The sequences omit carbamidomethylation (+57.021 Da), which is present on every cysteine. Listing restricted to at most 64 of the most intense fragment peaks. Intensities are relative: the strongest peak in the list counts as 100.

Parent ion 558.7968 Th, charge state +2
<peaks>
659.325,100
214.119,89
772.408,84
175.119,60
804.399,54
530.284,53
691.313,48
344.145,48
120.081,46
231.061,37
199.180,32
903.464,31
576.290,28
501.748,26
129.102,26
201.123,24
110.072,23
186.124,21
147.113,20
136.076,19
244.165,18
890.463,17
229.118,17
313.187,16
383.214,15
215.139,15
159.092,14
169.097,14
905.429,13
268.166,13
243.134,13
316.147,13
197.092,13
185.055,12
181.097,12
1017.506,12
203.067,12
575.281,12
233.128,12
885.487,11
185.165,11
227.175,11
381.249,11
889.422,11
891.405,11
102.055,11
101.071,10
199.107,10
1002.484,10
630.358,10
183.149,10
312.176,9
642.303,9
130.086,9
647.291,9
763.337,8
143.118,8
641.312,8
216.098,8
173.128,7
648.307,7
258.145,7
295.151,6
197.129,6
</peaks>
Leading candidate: VNVIDNTWR (confidence 90%)
PTMs: none; Calculated mass: 1115.5724 Da; Precursor error: +6.0 ppm; Intensity explained: 28%; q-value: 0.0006; Order not fixed by the main ion series: N6-W8
Peak labels:
159.092 → imm(W)
175.119 → y1
186.124 → a2
197.092 → b2-NH3
214.119 → b2
313.187 → b3
576.290 → y4
691.313 → y5
804.399 → y6
903.464 → y7
1017.506 → y8
Probably mixed in: DDIIEFAHR, charge 2, m/z 558.28; its peaks: b2 231.061, y2 312.176, b3 344.145, y3 383.214, y4 530.284, y5 659.325, y6 772.408

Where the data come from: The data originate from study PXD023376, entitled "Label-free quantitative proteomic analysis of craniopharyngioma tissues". The analysed material came from Homo sapiens. Sample details: material: tumor tissue; clinical group: papillary craniopharyngioma. The sample was digested using trypsin. Acquisition: HCD on Q Exactive Plus.